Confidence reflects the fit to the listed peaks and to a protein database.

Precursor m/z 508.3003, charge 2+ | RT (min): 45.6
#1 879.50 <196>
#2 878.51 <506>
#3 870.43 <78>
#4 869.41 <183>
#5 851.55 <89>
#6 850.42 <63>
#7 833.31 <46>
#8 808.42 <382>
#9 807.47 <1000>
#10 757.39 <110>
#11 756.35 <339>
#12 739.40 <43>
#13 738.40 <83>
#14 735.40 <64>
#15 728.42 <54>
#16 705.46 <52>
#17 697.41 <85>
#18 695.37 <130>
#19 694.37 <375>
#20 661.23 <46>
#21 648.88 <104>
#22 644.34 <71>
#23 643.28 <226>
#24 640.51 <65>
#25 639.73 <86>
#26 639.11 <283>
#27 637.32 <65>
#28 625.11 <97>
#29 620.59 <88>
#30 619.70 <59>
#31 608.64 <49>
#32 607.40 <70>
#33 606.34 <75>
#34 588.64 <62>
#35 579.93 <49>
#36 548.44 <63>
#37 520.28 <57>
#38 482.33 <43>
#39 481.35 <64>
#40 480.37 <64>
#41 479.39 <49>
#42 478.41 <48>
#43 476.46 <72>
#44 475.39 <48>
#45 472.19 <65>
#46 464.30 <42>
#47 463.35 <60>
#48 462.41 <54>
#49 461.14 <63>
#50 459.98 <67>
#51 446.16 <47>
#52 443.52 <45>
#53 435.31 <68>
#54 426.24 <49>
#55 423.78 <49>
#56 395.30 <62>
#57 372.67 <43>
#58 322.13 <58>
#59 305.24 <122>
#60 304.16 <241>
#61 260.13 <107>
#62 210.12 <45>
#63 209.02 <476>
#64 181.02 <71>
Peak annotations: 260.13 -> y2 | 520.28 -> y4 | 694.37 -> y6 | 807.47 -> y7 | 878.51 -> y8 | 209.02 -> b2 | 322.13 -> b3 | 643.28 -> b6 | 756.35 -> b7 | 869.41 -> b8 | 304.16 -> b3-H2O | 738.40 -> b7-H2O | 181.02 -> a2 | 644.34 -> b6 13C | 695.37 -> y6 13C | 739.40 -> b7-H2O 13C | 757.39 -> b7 13C | 808.42 -> y7 13C | 870.43 -> b8 13C | 879.50 -> y8 13C
Putative IDs:
1. HALSSFLLK (prob. 0.99)
Elemental formula: C48H78N12O12
Calculated mass: 1014.5862 Da
Precursor error: -0.2 ppm
Bond coverage: 7 of 8
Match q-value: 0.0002
Source protein: Uncharacterized protein (TCDM_03488, V5BT90)
Position in protein: 9-17
Protein's organism: Trypanosoma cruzi
Observed mass: 1014.586 Da
Order not fixed by the main ion series: none

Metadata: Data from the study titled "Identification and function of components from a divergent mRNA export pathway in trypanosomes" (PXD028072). The material is from Trypanosoma cruzi Dm28c. Experimental condition: strain: Dm28c; genotype: wild type. Enzyme used for proteolysis: trypsin. Note that the instrument was LTQ Orbitrap XL ETD. Fragment tolerance: 0.5 m/z.